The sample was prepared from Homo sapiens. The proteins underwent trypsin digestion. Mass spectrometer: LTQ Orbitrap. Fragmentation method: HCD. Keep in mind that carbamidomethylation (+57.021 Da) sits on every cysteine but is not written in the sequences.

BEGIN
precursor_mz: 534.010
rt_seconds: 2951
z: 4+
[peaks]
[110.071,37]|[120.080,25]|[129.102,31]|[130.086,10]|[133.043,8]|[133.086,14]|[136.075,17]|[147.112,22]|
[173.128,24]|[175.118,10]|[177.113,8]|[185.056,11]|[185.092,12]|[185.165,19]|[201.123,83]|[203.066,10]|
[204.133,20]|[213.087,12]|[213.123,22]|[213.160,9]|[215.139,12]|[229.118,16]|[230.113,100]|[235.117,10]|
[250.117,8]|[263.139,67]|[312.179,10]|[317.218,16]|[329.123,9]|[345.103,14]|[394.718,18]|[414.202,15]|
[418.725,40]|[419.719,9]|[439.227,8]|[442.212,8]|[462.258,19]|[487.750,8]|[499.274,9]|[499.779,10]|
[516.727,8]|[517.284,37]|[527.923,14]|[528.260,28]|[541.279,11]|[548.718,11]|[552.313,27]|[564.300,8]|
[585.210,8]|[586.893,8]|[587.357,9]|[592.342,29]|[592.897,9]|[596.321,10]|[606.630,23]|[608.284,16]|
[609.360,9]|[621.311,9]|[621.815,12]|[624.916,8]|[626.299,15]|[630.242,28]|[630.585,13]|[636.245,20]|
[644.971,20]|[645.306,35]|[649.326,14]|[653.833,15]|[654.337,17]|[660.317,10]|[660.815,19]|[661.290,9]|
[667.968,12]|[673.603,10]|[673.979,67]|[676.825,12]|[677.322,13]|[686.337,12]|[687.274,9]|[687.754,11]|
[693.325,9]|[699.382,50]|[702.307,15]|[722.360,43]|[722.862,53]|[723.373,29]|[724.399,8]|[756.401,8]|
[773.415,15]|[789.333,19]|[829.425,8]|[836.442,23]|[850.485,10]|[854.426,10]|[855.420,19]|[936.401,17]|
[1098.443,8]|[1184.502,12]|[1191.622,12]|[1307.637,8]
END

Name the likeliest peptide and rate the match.
LSDCTIHDGAAGVHFIYTR (confidence 99%)

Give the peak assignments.
immonium H = 110.071, immonium F = 120.080, immonium C(cam) = 133.043, immonium Y = 136.075, a2 = 173.128, y1 = 175.118, b2 = 201.123, y6++ = 418.725, y3 = 439.227, y4 = 552.313, y11++ = 596.321, y16+++ = 606.630, y17+++ = 644.971, y17+++ iso1 = 645.306, y12++ = 653.833, y12++ iso1 = 654.337, y18+++ = 673.979, y5 = 699.382, y13++ = 722.360, y13++ iso1 = 722.862, y15++ = 829.425, y6 = 836.442, y11 = 1191.622